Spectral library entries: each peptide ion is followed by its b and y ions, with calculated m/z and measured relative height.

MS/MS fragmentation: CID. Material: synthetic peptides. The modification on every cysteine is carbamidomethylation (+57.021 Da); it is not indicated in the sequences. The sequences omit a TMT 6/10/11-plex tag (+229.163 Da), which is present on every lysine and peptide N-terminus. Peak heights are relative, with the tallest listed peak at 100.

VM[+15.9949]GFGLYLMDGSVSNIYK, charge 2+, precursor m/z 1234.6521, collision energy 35
• 376.276(7) <y1>
• 476.274(2) <b2>
• 539.339(16) <y2>
• 652.423(6) <y3>
• 671.847(2) <y10^2>
• 680.364(6) <b4>
• 737.385(5) <b5>
• 766.466(7) <y4>
• 850.469(8) <b6>
• 853.498(21) <y5>
• 952.567(8) <y6>
• 1013.533(12) <b7>
• 1039.599(5) <y7>
• 1070.536(6) <y17^2>
• 1096.620(100) <y8>
• 1126.617(13) <b8>
• 1211.647(21) <y9>
• 1257.657(5) <b9>
• 1342.687(16) <y10>
• 1372.684(42) <b10>
• 1429.706(2) <b11>
• 1455.771(15) <y11>
• 1516.738(3) <b12>
• 1615.806(3) <b13>
• 1618.835(14) <y12>
• 1702.838(2) <b14>
• 1731.919(3) <y13>
• 1788.940(10) <y14>
• 1816.881(2) <b15>
• 1929.965(5) <b16>
• 1936.009(2) <y15>
• 1993.030(5) <y16>

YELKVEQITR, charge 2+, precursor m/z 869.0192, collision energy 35
• 276.167(2) <y2>
• 323.680(1) <y5^2>
• 389.251(8) <y3>
• 393.234(30) <b1>
• 517.309(89) <y4>
• 522.276(60) <b2>
• 546.347(12) <b5^2>
• 551.843(7) <y7^2>
• 608.385(63) <y8^2>
• 610.868(29) <b6^2>
• 635.360(16) <b3>
• 646.352(35) <y5>
• 672.906(19) <y9^2>
• 674.897(65) <b7^2>
• 731.440(62) <b8^2>
• 745.420(36) <y6>
• 781.963(60) <b9^2>
• 992.618(35) <b4>
• 1091.687(39) <b5>
• 1102.678(40) <y7>
• 1215.762(42) <y8>
• 1220.729(100) <b6>
• 1344.805(45) <y9>
• 1348.788(21) <b7>
• 1461.872(21) <b8>
• 1562.919(47) <b9>

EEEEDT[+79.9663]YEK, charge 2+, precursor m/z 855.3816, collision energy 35
• 359.213(14) <b1>
• 376.276(35) <y1>
• 488.255(17) <b2>
• 505.318(16) <y2>
• 547.236(1) <y6^2>
• 617.298(28) <b3>
• 668.382(100) <y3>
• 676.279(2) <y8^2>
• 746.341(22) <b4>
• 861.368(43) <b5>
• 964.423(6) <y5>
• 1042.382(2) <b6>
• 1093.465(2) <y6>
• 1205.445(5) <b7>
• 1222.508(2) <y7>
• 1334.487(17) <b8>
• 1351.550(2) <y8>